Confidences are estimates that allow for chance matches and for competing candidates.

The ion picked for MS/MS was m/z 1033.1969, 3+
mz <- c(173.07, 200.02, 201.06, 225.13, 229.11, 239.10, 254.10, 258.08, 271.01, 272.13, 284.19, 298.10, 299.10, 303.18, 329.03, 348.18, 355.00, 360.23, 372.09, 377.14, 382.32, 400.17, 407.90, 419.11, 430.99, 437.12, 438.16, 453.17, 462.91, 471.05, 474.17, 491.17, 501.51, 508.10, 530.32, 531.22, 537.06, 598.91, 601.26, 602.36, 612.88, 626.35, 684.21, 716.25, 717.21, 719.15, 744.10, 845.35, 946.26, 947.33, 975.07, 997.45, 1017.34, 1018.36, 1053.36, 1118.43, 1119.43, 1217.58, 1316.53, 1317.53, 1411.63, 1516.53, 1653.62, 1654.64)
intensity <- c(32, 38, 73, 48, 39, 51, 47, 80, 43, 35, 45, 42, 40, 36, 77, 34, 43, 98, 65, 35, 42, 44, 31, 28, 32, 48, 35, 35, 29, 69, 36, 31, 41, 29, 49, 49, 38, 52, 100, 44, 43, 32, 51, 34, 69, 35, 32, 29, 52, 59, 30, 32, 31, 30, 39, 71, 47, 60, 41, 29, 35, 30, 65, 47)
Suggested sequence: GAEAAANDFEALANVHSLVVTATEDAGLGGVK
Estimated confidence: 0.99
Calculated monoisotopic mass: 3096.5364 Da
Precursor mass error: +10.5 ppm
Observed mass: 3096.569 Da
Order taken from the database: G1-E3, N7-V15, S17-L18, G27-L28, G30-K32
Annotation: 258.08 is b_3, 303.18 is y_3, 329.03 is b_4, 360.23 is y_4, 400.17 is b_5, 471.05 is b_6, 530.32 is y_6, 601.26 is y_7, 602.36 is y_7 isotope, 716.25 is y_8, 845.35 is y_9, 946.26 is y_10, 1017.34 is y_11, 1118.43 is y_12, 1119.43 is y_12 isotope, 1217.58 is y_13, 1316.53 is y_14, 1317.53 is y_14 isotope, 1516.53 is y_16, 1653.62 is y_17, 1654.64 is y_17 isotope

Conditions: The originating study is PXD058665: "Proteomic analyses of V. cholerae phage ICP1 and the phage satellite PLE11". The study's record names Vibrio cholerae O1 biovar El Tor str. N16961 and Vibrio phage ICP1_2006_E. Sample details: strain: ICP1_2006_Dha_E deltaCRISPR deltacas2-3; material: purified ICP1 virions; genotype: PLE-negative host; treatment: infection with ICP1_2006_Dha_E deltaCRISPR deltacas2-3 at MOI 2.5. The protease used was trypsin. Instrument = Orbitrap Fusion Lumos; fragmentation = HCD. Fragment masses are of low resolution, good to about 0.5 m/z.